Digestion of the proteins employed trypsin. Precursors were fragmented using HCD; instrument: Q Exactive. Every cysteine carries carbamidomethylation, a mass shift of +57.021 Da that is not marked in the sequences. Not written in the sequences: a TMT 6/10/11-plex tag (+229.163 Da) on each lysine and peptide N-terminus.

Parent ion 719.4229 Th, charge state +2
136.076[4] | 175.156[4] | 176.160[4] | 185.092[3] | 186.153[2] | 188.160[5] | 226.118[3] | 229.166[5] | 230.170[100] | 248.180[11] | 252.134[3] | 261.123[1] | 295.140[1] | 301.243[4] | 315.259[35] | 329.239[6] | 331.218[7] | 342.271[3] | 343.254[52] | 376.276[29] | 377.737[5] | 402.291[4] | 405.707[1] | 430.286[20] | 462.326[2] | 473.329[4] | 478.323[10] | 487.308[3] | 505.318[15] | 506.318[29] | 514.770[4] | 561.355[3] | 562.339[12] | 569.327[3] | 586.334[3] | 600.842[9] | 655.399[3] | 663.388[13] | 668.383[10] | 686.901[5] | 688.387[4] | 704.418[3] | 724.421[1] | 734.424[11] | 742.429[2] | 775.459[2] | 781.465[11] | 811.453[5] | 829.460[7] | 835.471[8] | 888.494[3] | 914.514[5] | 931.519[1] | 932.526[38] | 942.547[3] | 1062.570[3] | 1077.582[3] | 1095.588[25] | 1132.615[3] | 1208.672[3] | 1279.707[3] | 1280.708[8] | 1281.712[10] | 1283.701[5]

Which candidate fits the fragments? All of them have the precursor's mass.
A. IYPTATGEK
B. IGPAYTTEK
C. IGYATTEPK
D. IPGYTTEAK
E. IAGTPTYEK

Selected: A, IYPTATGEK.

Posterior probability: 99%
Peak labels:
- 376.276: y1
- 505.318: y2
- 562.339: y3
- 663.388: y4
- 734.424: y5
- 835.471: y6
- 932.526: y7
- 1095.588: y8
- 343.254: b1
- 506.318: b2
- 704.418: b4
- 775.459: b5
- 1062.570: b8
- 487.308: y2-18
- 914.514: y7-18
- 1077.582: y8-18
- 315.259: a1
- 478.323: a2
- 261.123: internal YP
- 136.076: imm. Y
- 230.170: cleaved tag